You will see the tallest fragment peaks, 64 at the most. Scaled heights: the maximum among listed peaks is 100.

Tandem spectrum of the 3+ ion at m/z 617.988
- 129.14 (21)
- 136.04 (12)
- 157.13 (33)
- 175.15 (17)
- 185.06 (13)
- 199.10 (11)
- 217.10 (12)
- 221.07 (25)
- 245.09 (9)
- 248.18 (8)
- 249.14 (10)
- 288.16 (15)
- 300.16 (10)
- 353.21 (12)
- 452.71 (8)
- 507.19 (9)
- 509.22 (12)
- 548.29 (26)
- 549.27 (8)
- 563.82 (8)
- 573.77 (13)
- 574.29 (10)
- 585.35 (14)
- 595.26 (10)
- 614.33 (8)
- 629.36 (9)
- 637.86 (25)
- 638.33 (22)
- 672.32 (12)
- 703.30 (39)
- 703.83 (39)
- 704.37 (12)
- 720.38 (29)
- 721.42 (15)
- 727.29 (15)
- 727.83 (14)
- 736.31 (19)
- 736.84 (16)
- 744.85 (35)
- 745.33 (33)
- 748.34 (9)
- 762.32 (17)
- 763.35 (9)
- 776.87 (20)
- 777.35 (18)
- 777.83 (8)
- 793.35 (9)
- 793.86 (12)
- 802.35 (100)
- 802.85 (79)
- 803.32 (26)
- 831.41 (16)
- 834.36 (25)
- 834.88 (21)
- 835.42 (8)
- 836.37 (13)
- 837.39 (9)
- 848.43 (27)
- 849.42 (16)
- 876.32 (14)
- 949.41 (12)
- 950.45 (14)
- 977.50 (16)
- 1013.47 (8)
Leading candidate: ALDM(ox)MQELYRPLVTR
ID confidence: good, 95%
Elemental formula: C80H134N22O24S2
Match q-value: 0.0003
Source protein: UDP-glucose 6-dehydrogenase (Tery_2477, Q111Y8)
Position in protein: 206-220
Peak labels:
- y11++, 703.83
- a2+ or y1-H2O+, 157.13
- y10++, 637.86
- y13++, 834.36
- y12++, 776.87
- y1+, 175.15
- y5+, 585.35
- y9++, 573.77
- b2+, 185.06
- immonium Y, 136.04
- y8++, 509.22
- b3+, 300.16
- y7++, 452.71

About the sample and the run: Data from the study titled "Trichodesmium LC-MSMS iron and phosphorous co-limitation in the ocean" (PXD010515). The material is from Trichodesmium erythraeum IMS101. The sample: strain: IMS101. The sample was digested using trypsin. Data acquired on Orbitrap Fusion. Fragments were measured at unit resolution, so match them within 0.5 m/z.